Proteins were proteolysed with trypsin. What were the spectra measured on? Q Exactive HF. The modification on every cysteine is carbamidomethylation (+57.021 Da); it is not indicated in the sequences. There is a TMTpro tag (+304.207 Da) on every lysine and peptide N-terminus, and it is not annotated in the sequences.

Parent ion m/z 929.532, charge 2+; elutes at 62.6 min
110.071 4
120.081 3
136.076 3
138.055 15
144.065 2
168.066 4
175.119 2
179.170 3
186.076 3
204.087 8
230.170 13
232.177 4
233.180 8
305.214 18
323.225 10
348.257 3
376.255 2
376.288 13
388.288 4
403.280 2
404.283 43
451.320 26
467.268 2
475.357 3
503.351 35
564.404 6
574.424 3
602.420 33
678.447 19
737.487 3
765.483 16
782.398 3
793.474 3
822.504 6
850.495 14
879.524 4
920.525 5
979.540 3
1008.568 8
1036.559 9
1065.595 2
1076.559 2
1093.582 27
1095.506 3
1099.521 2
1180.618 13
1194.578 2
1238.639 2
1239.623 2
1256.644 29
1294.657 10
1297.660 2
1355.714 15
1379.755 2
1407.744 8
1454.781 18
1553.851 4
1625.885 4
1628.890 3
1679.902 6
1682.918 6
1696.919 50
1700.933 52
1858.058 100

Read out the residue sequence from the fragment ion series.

The precursor ion at m/z 929.532 carries charge 2+, so its neutral mass is 1857.049 Da.

In the y series, reading runs from the C-terminus and begins at water plus a proton (19.018):
y1 451.320: +432.302 = K(+304.21)
y2 564.404: +113.084 = L/I
y3 678.447: +114.043 = N
y4 793.474: +115.027 = D
y5 850.495: +57.021 = G
y6 979.540: +129.045 = E
y7 1036.559: +57.019 = G
y8 1093.582: +57.023 = G
y9 1256.644: +163.062 = Y
y10 1355.714: +99.070 = V
y11 1454.781: +99.067 = V
From the last y ion up to MH+: 403.28 = V with the terminal +304.21

b series, N-terminal residue first, counted from a proton (1.007):
b1 404.283: +403.276 = V with the terminal +304.21
b2 503.351: +99.068 = V
b3 602.420: +99.069 = V
b4 765.483: +163.063 = Y
b5 822.504: +57.021 = G
b6 879.524: +57.020 = G
b7 1008.568: +129.044 = E
b8 1065.595: +57.027 = G
b9 1180.618: +115.023 = D
b10 1294.657: +114.039 = N
b11 1407.744: +113.087 = L/I
Last b ion to whole peptide (MH+, less water): 432.30 = K(+304.21)

The sequence assigned to this spectrum is VVVYGGEGDNLK, and its computed mass is 1857.049 Da. The masses do not tell L from I, so that choice is not read from the ladders.

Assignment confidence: 99%
Fragment ions: 451.320 (y1); 564.404 (y2); 678.447 (y3); 793.474 (y4); 850.495 (y5); 979.540 (y6); 1036.559 (y7); 1093.582 (y8); 1256.644 (y9); 1355.714 (y10); 1454.781 (y11); 404.283 (b1); 503.351 (b2); 602.420 (b3); 765.483 (b4); 822.504 (b5); 879.524 (b6); 1008.568 (b7); 1065.595 (b8); 1180.618 (b9); 1294.657 (b10); 1407.744 (b11); 1076.559 (y8-NH3); 1238.639 (y9-H2O); 1239.623 (y9-NH3); 376.288 (a1); 475.357 (a2); 574.424 (a3); 737.487 (a4); 1379.755 (a11); 920.525 (precursor-H2O 2+); 1858.058 (precursor); 136.076 (imm Y); 305.214 (whole tag)